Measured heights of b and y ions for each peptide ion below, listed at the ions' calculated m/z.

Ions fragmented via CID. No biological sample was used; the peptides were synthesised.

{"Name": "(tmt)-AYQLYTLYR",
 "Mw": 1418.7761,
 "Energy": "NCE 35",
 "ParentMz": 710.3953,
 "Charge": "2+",
 "mz": [1245.672,1119.583,1082.608,969.524,956.520,868.477,828.461,715.377,592.329,552.314,464.271,451.266,338.182,301.207,276.661],
 "height": [26.0,60.0,34.0,55.0,35.0,45.0,29.0,12.0,100.0,12.0,27.0,8.0,5.0,30.0,2.0],
 "label": ["b(8)","y(8)","b(7)","b(6)","y(7)","b(5)","y(6)","y(5)","b(3)","y(4)","b(2)","y(3)","y(2)","b(1)","y(4)(2+)"]}

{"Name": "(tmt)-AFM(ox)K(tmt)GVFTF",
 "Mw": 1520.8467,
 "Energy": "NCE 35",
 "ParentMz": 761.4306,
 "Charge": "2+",
 "mz": [1255.727,1221.654,1108.659,1074.586,1009.591,952.569,927.550,678.891,628.367,595.311,554.833,505.299,476.788,448.276,301.207],
 "height": [1.0,7.0,4.0,4.0,1.0,2.0,8.0,100.0,65.0,4.0,41.0,9.0,7.0,8.0,10.0],
 "label": ["b(7)","y(8)","b(6)","y(7)","b(5)","b(4)","y(6)","b(8)(2+)","b(7)(2+)","b(3)","b(6)(2+)","b(5)(2+)","b(4)(2+)","b(2)","b(1)"]}

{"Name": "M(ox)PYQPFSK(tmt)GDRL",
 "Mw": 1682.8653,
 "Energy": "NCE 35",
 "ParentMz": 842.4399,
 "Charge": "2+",
 "mz": [1439.784,1396.677,1276.721,1224.628,1148.662,1051.610,904.541,817.509,780.339,776.893,768.922,720.396,698.842,641.329,638.864,633.270,574.835,536.217,526.309,460.251,408.159,288.203],
 "height": [2.0,11.0,8.0,3.0,29.0,2.0,4.0,6.0,10.0,100.0,16.0,48.0,4.0,2.0,24.0,2.0,9.0,3.0,4.0,5.0,3.0,9.0],
 "label": ["y(10)","b(10)","y(9)","b(8)","y(8)","y(7)","y(6)","y(5)","b(6)","b(11)(2+)","y(11)(2+)","y(10)(2+)","b(10)(2+)","b(9)(2+)","y(9)(2+)","b(5)","y(8)(2+)","b(4)","y(7)(2+)","y(4)","b(3)","y(2)"]}

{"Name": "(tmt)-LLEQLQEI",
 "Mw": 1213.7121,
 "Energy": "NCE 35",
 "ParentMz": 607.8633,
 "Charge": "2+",
 "mz": [1083.625,954.582,826.524,759.388,713.440,630.346,585.381,502.287,456.338,389.203,343.254,261.145],
 "height": [19.1,100.0,66.7,4.8,33.3,9.5,57.2,9.5,19.1,19.1,4.8,19.1],
 "label": ["b(7)","b(6)","b(5)","y(6)","b(4)","y(5)","b(3)","y(4)","b(2)","y(3)","b(1)","y(2)"]}

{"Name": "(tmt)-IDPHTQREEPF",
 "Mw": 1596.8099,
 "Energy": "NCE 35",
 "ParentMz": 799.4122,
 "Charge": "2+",
 "mz": [1335.685,1255.570,1140.543,921.499,906.432,716.873,692.393,677.325,668.346,603.825,570.775,539.304,458.281,343.254,263.139],
 "height": [2.0,4.0,100.0,1.0,3.0,8.0,2.0,2.0,31.0,6.0,1.0,2.0,87.0,6.0,1.0],
 "label": ["b(9)","y(10)","y(9)","b(6)","y(7)","b(10)(2+)","b(4)","y(5)","b(9)(2+)","b(8)(2+)","y(9)(2+)","b(7)(2+)","b(2)","b(1)","y(2)"]}

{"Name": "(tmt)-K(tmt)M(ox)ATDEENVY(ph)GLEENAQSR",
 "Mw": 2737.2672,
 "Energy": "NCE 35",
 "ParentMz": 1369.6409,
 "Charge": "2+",
 "mz": [1933.781,1905.907,1832.733,1735.801,1717.707,1588.664,1492.772,1459.621,1393.703,1345.578,1282.585,1279.660,1246.510,1175.040,1150.618,1139.521,1076.430,1021.575,1003.480,1002.913,967.394,953.457,946.459,906.548,859.357,833.375,805.501,734.464,704.332,587.428,575.290,461.247],
 "height": [4.0,5.0,6.0,10.0,34.0,7.0,14.0,24.0,6.0,10.0,4.0,100.0,21.0,2.0,16.0,2.0,2.0,96.0,31.0,3.0,2.0,1.0,3.0,5.0,4.0,10.0,4.0,5.0,17.0,18.0,13.0,3.0],
 "label": ["y(16)","b(12)","y(15)","b(10)","y(14)","y(13)","b(9)","y(12)","b(8)","y(11)","b(18)(2+)","b(7)","y(10)","b(16)(2+)","b(6)","b(15)(2+)","y(18)(2+)","b(5)","y(9)","y(17)(2+)","y(16)(2+)","b(12)(2+)","y(8)","b(4)","y(14)(2+)","y(7)","b(3)","b(2)","y(6)","b(1)","y(5)","y(4)"]}

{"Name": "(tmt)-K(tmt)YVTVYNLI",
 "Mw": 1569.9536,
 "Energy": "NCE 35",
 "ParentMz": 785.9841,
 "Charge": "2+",
 "mz": [1326.782,1212.739,1049.676,950.608,849.560,750.491,722.408,720.437,663.895,606.873,587.428,525.342,475.807],
 "height": [1.0,3.0,6.0,2.0,3.0,2.0,3.0,56.0,100.0,17.0,2.0,11.0,6.0],
 "label": ["b(7)","b(6)","b(5)","b(4)","b(3)","b(2)","y(6)","b(8)(2+)","b(7)(2+)","b(6)(2+)","b(1)","b(5)(2+)","b(4)(2+)"]}

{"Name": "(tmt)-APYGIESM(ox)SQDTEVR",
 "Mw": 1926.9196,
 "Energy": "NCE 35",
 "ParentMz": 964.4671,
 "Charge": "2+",
 "mz": [1753.815,1654.747,1627.727,1424.656,1367.611,1197.505,1094.539,1068.463,947.504,860.472,834.395,814.367,731.429,619.305,618.345,561.323,504.278,403.230,301.207,274.187],
 "height": [14.3,21.4,100.0,64.3,21.4,21.4,7.1,35.7,7.1,64.3,21.4,42.8,35.7,7.1,21.4,14.3,92.9,7.1,35.7,14.3],
 "label": ["b(14)","b(13)","y(14)","b(11)","y(12)","y(10)","b(8)","y(9)","b(7)","b(6)","y(7)","y(14)(2+)","b(5)","y(5)","b(4)","b(3)","y(4)","y(3)","b(1)","y(2)"]}